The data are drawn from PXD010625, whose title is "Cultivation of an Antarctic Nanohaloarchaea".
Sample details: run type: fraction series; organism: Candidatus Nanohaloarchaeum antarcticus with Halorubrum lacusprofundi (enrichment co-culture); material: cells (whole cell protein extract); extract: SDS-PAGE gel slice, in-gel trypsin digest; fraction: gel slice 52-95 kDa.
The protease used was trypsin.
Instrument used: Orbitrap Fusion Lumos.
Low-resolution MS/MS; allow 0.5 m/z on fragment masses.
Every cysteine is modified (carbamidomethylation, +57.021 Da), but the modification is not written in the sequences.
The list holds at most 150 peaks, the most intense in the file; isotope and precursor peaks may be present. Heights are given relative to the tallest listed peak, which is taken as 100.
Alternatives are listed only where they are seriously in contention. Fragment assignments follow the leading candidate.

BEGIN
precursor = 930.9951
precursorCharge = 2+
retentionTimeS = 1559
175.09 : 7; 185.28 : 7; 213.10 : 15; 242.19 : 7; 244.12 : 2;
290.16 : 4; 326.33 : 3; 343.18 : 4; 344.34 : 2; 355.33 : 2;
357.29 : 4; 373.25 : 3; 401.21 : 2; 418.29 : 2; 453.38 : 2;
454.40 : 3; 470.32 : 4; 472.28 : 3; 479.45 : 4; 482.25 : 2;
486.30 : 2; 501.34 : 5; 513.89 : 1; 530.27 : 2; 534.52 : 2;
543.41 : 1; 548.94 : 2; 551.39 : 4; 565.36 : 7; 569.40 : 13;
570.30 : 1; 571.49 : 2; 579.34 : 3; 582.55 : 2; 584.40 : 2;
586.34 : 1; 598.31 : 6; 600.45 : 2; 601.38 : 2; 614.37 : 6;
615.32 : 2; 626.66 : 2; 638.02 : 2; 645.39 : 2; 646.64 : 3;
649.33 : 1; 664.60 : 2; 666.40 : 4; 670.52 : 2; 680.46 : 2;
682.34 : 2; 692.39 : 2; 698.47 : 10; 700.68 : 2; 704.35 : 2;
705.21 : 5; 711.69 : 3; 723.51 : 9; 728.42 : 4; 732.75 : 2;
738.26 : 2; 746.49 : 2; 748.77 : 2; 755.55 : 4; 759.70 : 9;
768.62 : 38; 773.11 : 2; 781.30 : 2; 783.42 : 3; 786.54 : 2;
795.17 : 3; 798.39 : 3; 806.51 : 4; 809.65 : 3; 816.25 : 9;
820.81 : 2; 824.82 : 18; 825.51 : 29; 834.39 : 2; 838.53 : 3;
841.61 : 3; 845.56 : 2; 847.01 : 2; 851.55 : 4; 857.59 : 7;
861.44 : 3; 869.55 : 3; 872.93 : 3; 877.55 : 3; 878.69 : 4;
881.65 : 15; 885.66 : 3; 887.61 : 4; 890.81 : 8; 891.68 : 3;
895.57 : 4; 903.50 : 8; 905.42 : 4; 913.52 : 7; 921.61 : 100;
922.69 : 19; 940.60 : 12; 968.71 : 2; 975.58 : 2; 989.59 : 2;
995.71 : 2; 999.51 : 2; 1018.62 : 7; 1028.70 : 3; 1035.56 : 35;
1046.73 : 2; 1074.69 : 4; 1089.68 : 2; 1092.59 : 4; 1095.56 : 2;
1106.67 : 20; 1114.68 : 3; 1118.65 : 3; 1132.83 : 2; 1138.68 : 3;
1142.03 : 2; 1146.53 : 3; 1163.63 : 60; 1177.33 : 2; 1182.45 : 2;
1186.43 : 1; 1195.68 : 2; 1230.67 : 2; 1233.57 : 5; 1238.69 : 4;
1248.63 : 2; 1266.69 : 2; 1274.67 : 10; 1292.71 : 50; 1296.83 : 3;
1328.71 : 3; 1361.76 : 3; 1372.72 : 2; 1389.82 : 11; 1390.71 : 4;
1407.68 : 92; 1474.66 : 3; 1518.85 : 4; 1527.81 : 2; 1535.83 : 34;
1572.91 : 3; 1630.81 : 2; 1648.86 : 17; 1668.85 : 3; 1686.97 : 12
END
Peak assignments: 290.16 (y2), 418.29 (y3), 565.36 (y4), 666.40 (y5), 723.51 (y6), 921.61 (y8), 1035.56 (y9), 1106.67 (y10), 1163.63 (y11), 1292.71 (y12), 1407.68 (y13), 1535.83 (y14), 768.62 (y14²⁺), 1648.86 (y15), 824.82 (y15²⁺), 881.65 (y16²⁺), 213.10 (b2), 326.33 (b3), 454.40 (b4), 569.40 (b5), 698.47 (b6), 755.55 (b7), 940.60 (b9), 1138.68 (b11), 1195.68 (b12), 1296.83 (b13), 1686.97 (b16), 806.51 (y7-H2O), 903.50 (y8-H2O), 1018.62 (y9-NH3), 1089.68 (y10-NH3), 1274.67 (y12-H2O), 1518.85 (y14-NH3), 759.70 (y14-H2O²⁺), 816.25 (y15-H2O²⁺), 551.39 (b5-H2O), 1668.85 (b16-H2O), 185.28 (a2), 570.30 (b5 13C), 922.69 (y8 13C)
Possible identities:
#1 VLLKDEGANPTGTFKDR: 0.99
Mods: none
Molecular formula: C81H133N23O27
Mass error: +0.8 ppm
Cleavages seen: 15 of 16